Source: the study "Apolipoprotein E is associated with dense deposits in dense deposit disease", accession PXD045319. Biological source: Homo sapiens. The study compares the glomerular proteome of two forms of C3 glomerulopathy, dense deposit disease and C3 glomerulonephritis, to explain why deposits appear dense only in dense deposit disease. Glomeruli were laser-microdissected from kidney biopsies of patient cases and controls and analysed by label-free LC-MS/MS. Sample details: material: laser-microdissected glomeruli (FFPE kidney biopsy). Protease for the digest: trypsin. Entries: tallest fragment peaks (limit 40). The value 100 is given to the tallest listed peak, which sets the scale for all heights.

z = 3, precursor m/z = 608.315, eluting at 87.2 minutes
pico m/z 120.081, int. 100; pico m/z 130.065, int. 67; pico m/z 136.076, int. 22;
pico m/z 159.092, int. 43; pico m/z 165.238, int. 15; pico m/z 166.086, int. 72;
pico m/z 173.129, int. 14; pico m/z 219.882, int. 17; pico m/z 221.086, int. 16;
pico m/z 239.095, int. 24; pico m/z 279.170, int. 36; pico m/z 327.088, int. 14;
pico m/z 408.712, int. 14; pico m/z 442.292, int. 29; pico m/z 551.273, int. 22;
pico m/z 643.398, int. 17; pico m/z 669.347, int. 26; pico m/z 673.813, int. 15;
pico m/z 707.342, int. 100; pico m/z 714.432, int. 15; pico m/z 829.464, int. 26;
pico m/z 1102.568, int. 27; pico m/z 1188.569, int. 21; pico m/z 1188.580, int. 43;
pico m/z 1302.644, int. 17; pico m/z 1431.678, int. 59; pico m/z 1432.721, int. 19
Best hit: IRFHDFLGDSWGILF (confident, 99%)
Molecular formula: C89H123N21O21
Bond coverage: 7 of 14
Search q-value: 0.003
From protein: Peroxiredoxin-6 (PRDX6, P30041)
Residues: 23-37
Organism: Homo sapiens
Observed mass: 1821.923 Da
Residues the ladder does not order: I1-D5, L7-D9, W11-G12
Matched peaks:
120.081  imm F
159.092  imm W
166.086  y1
279.170  y2
408.712  b6^2
551.273  b9^2
669.347  b5
707.342  b12-H2O^2
1188.580  b10
1431.678  b12